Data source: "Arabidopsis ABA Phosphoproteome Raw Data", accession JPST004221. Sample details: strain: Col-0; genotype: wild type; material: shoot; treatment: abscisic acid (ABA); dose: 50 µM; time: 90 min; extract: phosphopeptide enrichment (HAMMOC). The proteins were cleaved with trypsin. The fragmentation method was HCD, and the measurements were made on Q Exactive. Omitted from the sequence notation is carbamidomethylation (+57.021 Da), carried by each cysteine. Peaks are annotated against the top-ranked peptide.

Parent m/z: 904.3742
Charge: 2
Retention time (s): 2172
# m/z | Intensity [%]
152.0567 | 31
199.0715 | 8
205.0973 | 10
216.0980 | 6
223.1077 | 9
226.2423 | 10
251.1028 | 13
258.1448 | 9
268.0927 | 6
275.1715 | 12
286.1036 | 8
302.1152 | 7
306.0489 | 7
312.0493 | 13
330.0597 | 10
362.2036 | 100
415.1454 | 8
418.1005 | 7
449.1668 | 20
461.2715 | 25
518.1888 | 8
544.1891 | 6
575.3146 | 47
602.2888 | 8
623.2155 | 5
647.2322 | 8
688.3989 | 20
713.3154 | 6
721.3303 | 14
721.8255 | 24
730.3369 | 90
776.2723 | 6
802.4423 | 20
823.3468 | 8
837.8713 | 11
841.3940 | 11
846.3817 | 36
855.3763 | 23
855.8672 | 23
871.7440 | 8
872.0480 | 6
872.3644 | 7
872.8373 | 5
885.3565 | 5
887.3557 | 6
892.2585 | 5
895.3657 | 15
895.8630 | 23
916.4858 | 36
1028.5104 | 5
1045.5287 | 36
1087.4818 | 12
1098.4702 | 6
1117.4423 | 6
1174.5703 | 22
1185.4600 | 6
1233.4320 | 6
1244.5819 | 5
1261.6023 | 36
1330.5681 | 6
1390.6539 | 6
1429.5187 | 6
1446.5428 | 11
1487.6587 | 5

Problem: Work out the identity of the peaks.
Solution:
m/z 275.1715: y2
m/z 362.2036: y3
m/z 461.2715: y4
m/z 575.3146: y5
m/z 688.3989: y6
m/z 802.4423: y7
m/z 916.4858: y8
m/z 1045.5287: y9
m/z 1174.5703: y10
m/z 1261.6023: y11
m/z 1390.6539: y12
m/z 251.1028: b2
m/z 418.1005: b3
m/z 892.2585: b7
m/z 1233.4320: b10
m/z 1446.5428: b12
m/z 258.1448: y2-NH3
m/z 1028.5104: y9-NH3
m/z 1244.5819: y11-NH3
m/z 730.3369: y13-H3PO4++
m/z 449.1668: b4-H3PO4
m/z 1429.5187: b12-NH3
m/z 223.1077: a2
m/z 855.3763: parent-H3PO4++
m/z 895.3657: parent-H2O++
m/z 895.8630: parent-NH3++
m/z 216.0980: int SQ

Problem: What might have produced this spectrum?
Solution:
1) YSS(ph)ESEENNLNVSQK: 0.98

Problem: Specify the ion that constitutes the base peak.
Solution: The m/z 362.2036 peak is y3, meaning the last 3 residues (SQK), charge 1+.

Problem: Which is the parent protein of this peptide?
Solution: Auxin transport protein BIG (BIG, Q9SRU2), residues 3848 to 3862 (shared; other genes: 4).